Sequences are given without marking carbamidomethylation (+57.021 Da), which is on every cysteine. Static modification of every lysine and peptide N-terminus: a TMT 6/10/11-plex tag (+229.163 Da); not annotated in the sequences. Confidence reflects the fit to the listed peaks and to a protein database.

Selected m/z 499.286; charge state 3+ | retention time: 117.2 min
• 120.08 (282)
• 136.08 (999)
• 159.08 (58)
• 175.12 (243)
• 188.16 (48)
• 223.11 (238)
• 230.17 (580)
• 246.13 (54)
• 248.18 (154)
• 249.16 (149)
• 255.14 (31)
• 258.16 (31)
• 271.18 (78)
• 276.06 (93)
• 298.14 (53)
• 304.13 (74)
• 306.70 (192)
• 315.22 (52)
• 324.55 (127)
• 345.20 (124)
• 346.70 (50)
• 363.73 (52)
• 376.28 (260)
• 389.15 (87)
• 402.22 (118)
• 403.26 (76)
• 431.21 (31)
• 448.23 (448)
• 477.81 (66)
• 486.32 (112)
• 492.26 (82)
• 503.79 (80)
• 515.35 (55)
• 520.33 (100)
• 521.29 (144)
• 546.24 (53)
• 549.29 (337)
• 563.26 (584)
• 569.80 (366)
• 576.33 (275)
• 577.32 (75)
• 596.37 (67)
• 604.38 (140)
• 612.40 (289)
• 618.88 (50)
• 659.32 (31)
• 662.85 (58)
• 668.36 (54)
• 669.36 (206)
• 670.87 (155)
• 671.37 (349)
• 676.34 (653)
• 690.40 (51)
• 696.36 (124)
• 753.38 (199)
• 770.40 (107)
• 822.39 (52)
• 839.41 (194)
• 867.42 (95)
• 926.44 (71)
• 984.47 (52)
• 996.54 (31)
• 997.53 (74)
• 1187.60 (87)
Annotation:
- 376.28: y1 +K
- 315.22: y3²⁺ +PR
- 576.33: y8²⁺
- 345.20: b1 +D
- 402.22: b2 +G
- 549.29: b3 +F
- 696.36: b4 +F
- 753.38: b5 +G
- 867.42: b6 +N
- 515.35: y2-NH3
- 612.40: y3-NH3
- 306.70: y3-NH3²⁺
- 363.73: y4-NH3²⁺
- 521.29: a3
- 668.36: a4
- 120.08: immonium F
- 230.17: tag ion
Candidate peptides:
#1 DGFFGNPRK: 0.99
Formula: C63[13C]8H108N16[15N]2O17
Theoretical neutral mass: 1494.8349 Da
Measured neutral mass: 1494.836 Da

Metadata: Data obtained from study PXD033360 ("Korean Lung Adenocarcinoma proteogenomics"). The biological material was derived from Homo sapiens. Sample details: material: lung tissue; clinical group: never-smoker lung adenocarcinoma without EGFR or ALK alteration; extract: tryptic peptides, high-pH reversed-phase fraction, global proteome; fraction: 14. enzyme=trypsin. MS2 spectra: HCD, acquired on Q Exactive.